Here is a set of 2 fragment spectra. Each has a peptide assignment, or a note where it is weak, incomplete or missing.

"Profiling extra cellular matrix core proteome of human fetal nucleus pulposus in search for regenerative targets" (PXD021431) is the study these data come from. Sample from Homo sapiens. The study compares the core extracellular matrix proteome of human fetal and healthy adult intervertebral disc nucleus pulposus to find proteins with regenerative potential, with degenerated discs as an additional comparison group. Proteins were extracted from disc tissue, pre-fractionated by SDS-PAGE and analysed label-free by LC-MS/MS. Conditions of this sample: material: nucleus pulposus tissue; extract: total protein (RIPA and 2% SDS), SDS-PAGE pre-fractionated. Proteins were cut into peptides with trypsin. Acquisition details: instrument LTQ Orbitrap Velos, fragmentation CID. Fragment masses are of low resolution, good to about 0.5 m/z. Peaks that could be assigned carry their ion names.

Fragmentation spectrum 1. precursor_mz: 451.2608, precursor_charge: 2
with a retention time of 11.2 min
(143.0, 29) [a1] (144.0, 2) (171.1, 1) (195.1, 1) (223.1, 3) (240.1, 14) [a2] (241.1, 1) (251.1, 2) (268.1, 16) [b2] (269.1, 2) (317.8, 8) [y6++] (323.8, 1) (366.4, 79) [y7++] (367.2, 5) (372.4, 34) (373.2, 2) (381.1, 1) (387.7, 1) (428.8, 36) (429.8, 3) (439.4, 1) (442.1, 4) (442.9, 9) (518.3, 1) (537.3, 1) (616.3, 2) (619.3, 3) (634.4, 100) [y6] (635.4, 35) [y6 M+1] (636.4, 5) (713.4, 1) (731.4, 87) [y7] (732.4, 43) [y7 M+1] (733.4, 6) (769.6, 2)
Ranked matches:
- [Carbamidomethyl]-IPPGVFSK (more likely than not)

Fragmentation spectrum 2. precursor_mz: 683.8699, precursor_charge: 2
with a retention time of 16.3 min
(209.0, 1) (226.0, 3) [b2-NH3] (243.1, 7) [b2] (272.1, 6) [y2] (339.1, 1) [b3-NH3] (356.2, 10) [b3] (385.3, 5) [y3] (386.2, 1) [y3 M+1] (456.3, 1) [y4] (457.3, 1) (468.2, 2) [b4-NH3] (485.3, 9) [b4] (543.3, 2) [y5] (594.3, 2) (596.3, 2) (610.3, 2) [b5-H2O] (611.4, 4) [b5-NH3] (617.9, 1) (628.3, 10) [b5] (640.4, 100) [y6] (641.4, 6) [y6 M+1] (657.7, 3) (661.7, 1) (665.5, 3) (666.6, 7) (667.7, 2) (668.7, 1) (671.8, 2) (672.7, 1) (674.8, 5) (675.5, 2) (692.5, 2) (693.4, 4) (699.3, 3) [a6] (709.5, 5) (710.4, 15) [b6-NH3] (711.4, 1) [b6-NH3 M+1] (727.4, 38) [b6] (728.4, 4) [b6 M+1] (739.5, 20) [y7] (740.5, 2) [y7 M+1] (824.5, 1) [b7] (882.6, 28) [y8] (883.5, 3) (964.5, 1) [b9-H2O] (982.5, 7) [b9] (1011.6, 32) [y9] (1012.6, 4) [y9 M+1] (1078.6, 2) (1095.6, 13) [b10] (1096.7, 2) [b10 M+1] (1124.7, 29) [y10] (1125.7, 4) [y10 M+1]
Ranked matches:
- NQLEE[Methyl]VPSALPR (highly likely)
Modifications: methylation on E5; Theoretical neutral mass: 1365.7252 Da; Share of listed intensity explained: 88%; Bond coverage: 9 of 11